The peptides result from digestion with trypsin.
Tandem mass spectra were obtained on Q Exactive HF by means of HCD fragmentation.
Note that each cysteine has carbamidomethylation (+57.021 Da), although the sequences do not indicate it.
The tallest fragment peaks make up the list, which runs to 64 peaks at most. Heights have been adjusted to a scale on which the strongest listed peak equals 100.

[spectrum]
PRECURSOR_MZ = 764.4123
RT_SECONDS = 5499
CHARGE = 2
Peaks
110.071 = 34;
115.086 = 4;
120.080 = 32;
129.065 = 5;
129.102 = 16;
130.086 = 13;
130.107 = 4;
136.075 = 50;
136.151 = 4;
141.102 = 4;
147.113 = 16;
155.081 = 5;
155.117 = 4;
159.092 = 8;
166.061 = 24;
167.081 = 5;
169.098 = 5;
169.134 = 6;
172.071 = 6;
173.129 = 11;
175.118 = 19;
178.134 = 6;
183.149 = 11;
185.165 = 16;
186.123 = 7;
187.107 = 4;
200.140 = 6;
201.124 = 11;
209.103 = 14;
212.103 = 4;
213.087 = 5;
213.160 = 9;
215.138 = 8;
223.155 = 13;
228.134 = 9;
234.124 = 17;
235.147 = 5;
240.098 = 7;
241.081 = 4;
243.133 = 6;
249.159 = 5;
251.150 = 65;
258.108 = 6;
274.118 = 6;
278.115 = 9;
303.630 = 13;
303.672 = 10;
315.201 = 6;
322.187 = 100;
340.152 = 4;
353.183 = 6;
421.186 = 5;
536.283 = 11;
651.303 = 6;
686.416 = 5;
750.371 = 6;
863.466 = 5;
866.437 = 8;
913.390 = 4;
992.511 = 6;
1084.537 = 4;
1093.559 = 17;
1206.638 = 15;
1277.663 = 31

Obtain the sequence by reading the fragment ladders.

Precursor neutral mass is 1526.810 Da (m/z 764.4123, charge state 2+).

From a start of water plus a proton (19.018), the y ions read from the C-terminal end:
y1 175.118: +156.100 = R
y? 536.283: +361.165 = an unread stretch
y? 651.303: +115.020 = D
y? 750.371: +99.068 = V
y? 863.466: +113.095 = L/I
y? 992.511: +129.045 = E
y? 1093.559: +101.048 = T
y? 1277.663: +184.104 = a gap (could be A + L/I, or P + S, in either order)
Remainder from the last y ion to MH+: 250.15 = a gap (could be H + L/I, in either order)

b fragments, read from the N-terminus, starting with one proton (1.007):
b2 251.150: +250.143 = a gap (could be H + L/I, in either order)
b3 322.187: +71.037 = A
b? 1206.638: +884.451 = an unread stretch
Subtract the last b ion from the whole peptide (MH+, less water): 303.17 = a gap (could be F + R, in either order)

Across the two ladders, b 322.187 to the complement of y 1093.559: 113.08 = L/I
Across the two ladders, b 1206.638 to the complement of y 536.283: 214.10 = a gap (could be D + V, in either order)
Across the two ladders, b 1206.638 to the complement of y 175.118: 147.07 = F

The steps fix [250.143]ALTELVD[214.10]FR, where a mass stands for residues that they leave open. Read L as L or I.

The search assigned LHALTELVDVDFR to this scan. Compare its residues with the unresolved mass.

LH weighs 250.143, for the gap of 250.143.
VD weighs 214.095, for the gap of 214.10.
Its calculated mass is 1526.809 Da, and the precursor gives 1526.810.

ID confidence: 99%
Fragment annotation: 175.118 -> y1 +R | 536.283 -> y4 +VDF | 651.303 -> y5 +D | 750.371 -> y6 +V | 863.466 -> y7 +L | 992.511 -> y8 +E | 1093.559 -> y9 +T | 1277.663 -> y11 +AL | 251.150 -> b2 +LH | 322.187 -> b3 +A | 1206.638 -> b11 | 223.155 -> a2 | 185.165 -> int. LV-CO | 209.103 -> int. HA | 213.160 -> int. LV | 215.138 -> int. LT | 243.133 -> int. EL | 110.071 -> Imm-H | 120.080 -> Imm-F